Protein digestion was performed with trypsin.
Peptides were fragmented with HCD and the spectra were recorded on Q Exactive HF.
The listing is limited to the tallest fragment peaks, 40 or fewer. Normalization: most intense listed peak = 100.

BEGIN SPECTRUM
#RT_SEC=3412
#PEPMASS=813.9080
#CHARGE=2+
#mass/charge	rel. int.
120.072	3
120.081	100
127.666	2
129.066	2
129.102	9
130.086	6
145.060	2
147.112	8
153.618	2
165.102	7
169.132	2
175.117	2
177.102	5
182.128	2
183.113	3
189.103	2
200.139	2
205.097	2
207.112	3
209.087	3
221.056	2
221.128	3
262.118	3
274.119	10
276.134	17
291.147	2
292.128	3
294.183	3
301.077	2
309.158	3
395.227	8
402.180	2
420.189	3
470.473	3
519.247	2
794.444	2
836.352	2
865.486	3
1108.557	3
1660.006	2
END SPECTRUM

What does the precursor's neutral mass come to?
It comes to 1625.801 Da, via (m/z − 1.00728) × 2.

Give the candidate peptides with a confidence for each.
GSFQVGADAGQTITFK
Probability: 99%

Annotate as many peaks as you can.
Imm-F 120.081
internal GA 129.066
y1-18 129.102
y1-17 130.086
b2 145.060
y1 147.112
b3-18 274.119
internal FQ 276.134
b3 292.128
y2 294.183
y3 395.227
b4-18 402.180
b4 420.189
b5 519.247
y7 794.444
y8 865.486
y11 1108.557

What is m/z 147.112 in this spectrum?
Peak at m/z 147.112, assigned y1: the last residue (K), charge 1+.

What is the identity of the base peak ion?
The identity of the m/z 120.081 peak is Imm-F: the immonium ion of phenylalanine.